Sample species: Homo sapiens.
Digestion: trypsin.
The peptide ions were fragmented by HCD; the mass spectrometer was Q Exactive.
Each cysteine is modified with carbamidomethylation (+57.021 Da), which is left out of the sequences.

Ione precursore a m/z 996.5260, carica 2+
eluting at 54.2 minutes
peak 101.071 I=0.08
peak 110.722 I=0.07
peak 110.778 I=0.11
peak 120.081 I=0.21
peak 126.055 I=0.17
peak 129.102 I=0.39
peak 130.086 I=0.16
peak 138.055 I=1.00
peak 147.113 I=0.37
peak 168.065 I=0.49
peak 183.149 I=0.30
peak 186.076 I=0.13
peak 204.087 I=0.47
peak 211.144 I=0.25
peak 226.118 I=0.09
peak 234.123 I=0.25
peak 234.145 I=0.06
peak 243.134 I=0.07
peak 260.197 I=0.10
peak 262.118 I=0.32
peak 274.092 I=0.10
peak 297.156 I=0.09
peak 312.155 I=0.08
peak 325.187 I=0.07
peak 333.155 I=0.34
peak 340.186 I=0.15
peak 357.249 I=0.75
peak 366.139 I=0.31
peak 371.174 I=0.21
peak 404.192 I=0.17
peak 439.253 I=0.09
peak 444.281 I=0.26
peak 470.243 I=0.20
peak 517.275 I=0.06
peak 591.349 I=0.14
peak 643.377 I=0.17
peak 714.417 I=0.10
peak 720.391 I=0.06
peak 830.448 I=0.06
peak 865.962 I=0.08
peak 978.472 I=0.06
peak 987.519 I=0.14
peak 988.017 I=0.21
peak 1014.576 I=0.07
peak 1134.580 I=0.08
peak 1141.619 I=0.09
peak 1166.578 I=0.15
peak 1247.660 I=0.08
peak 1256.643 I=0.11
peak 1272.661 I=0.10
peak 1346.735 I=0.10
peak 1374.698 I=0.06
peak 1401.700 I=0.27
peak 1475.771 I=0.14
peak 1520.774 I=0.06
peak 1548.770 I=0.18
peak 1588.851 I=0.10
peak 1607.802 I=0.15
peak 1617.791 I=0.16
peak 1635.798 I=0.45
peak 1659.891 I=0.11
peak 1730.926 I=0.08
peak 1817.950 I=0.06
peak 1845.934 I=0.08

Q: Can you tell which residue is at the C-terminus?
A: K = lysine.

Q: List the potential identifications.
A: {"NFAALEVLREEEFSPLK": "99%"}

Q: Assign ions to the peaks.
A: 357.249 [y3] | 1635.798 [b14] | 129.102 [y1-H2O] | 147.113 [y1] | 333.155 [b3] | 262.118 [b2] | 183.149 [int(PL-CO)] | 1401.700 [b12] | 444.281 [y4] | 211.144 [int(PL)] | 234.123 [a2] | 120.081 [imm F] | 988.017 [parent-NH3++] | 1548.770 [b13] | 404.192 [b4] | 130.086 [y1-NH3] | 1617.791 [b14-H2O] | 1607.802 [a14] | 591.349 [y5] | 987.519 [parent-H2O++] | 1475.771 [y12] | 1659.891 [y14] | 260.197 [y2] | 1588.851 [y13] | 1346.735 [y11] | 1272.661 [b11] | 1845.934 [b16] | 1247.660 [y10] | 865.962 [y15++] | 1134.580 [y9] | 1730.926 [y15] | 243.134 [int(LE)] | 1014.576 [b9] | 1520.774 [a13] | 830.448 [y14++] | 720.391 [y6] | 1817.950 [a16] | 978.472 [y8] | 517.275 [b5]

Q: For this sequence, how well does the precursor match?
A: +0.5 ppm, based on a calculated m/z of 996.5255.

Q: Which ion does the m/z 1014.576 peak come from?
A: The ion b9 accounts for m/z 1014.576: the first 9 residues (NFAALEVLR), charge 1+.